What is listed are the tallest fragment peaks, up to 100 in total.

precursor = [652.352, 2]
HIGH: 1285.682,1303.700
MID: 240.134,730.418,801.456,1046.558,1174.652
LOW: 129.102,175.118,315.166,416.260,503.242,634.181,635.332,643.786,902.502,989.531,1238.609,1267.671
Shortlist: {"EKGSTASQVLQR": "99%"}
Monoisotopic mass: 1302.6892 Da
Bond coverage: 8 of 11
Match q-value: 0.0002
Protein match: Solute carrier family 25 member 3 (Slc25a3, Q8VEM8)
Species: Mus musculus
Neutral mass: 1302.689 Da
Residues whose order the peaks leave open: S7-V9, L10-Q11
Marked peaks:
mz,ion
175.118,y1
240.134,b2-H2O
315.166,b3
416.260,y3
503.242,b5
730.418,y6
801.456,y7
902.502,y8
989.531,y9
1046.558,y10
1174.652,y11
1303.700,parent

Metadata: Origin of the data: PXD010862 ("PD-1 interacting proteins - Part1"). The origin of the sample is Mus musculus. Proteins were digested with trypsin. Instrument of acquisition: Orbitrap Fusion Lumos. These are deconvoluted peaks, so an ion of higher charge, the precursor included, can appear at its 1+ m/z.